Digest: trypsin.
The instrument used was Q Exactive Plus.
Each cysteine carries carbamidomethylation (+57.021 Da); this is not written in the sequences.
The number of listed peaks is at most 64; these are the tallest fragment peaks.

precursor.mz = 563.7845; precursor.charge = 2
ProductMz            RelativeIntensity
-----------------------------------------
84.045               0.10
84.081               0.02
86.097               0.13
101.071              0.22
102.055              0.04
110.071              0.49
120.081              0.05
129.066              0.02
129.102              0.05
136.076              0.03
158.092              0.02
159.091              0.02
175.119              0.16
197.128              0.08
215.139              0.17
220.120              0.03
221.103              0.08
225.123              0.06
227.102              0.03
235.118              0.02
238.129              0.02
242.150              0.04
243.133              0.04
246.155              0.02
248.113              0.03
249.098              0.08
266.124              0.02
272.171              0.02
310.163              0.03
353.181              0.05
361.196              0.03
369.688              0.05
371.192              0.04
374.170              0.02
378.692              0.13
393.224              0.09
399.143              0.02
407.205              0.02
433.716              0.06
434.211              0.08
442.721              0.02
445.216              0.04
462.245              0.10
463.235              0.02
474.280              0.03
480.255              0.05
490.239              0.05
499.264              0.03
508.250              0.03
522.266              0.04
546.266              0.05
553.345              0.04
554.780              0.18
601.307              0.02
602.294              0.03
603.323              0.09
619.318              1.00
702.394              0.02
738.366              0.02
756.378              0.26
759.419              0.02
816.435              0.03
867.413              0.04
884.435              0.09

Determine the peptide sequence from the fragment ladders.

Charge 2+ and m/z 563.7845 put the neutral mass of the precursor at 1125.554 Da.

y ladder (C-terminus first), start = water + proton (19.018):
y1 175.119: +156.101 = R
y2 246.155: +71.036 = A
y3 393.224: +147.069 = F
y4 522.266: +129.042 = E
y5 619.318: +97.052 = P
y6 756.378: +137.060 = H
y7 884.435: +128.057 = Q
Subtracting the last y ion from MH+: 242.13 = possibly E + L/I, or K + N (order not shown)

Series: b; read from: N-terminus; start: a proton (1.007):
b2 243.133: +242.126 = possibly E + L/I, or K + N (order not shown)
b3 371.192: +128.059 = Q
b4 508.250: +137.058 = H

The steps fix [242.126]QHPEFAR, where a mass stands for residues that they leave open.

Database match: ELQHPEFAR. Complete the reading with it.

EL accounts for the 242.126 gap (calc. 242.127).
Total: 1125.557 Da calculated, 1125.554 Da from the precursor.

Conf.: 99%
Ions assigned:
84.045 imm. E-H2O
86.097 imm. L/I
101.071 imm. Q
102.055 a1
110.071 imm. H
120.081 imm. F
158.092 y1-NH3
175.119 y1
215.139 a2
225.123 b2-H2O
227.102 internal PE
235.118 internal HP
238.129 internal QH-CO
242.150 internal LQ
243.133 b2
246.155 y2
266.124 internal QH
310.163 y5++
353.181 b3-H2O
369.688 y6-H2O++
371.192 b3
374.170 internal PEF
378.692 y6++
393.224 y3
433.716 y7-H2O++
434.211 y7-NH3++
442.721 y7++
480.255 a4
490.239 b4-H2O
499.264 y8++
508.250 b4
522.266 y4
554.780 parent-H2O++
601.307 y5-H2O
602.294 y5-NH3
619.318 y5
738.366 y6-H2O
756.378 y6
867.413 y7-NH3
884.435 y7